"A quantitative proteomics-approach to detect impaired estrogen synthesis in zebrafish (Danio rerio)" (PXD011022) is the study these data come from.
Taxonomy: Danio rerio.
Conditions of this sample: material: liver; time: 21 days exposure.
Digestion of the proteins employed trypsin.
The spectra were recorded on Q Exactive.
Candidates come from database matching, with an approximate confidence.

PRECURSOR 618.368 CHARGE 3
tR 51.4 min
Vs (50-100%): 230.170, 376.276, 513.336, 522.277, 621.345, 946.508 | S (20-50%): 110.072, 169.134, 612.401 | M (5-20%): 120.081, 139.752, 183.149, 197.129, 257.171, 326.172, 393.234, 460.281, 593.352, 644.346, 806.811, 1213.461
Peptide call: [TMT6plex]-YEVPIDVPVVHK[TMT6plex] (near certain, 99%)
Elemental formula: C82[13C]8H143N17[15N]2O22
Explained intensity: 88%
Protein: Lysosomal alpha-glucosidase isoform X1 (gaa2, A0A8M3AXU8)
Position in protein: 223-234
Taxon: Danio rerio
Order not shown by the fragments: P4-D6, V7-V9
Fragment assignments:
522.277	b2
621.345	b3
376.276	y1
946.508	b6
513.336	y2
230.170	cleaved tag
110.072	Imm-H
169.134	int. VP-CO
612.401	y3
326.172	int. EVP
197.129	int. VP
257.171	y2^2
593.352	a3
393.234	b1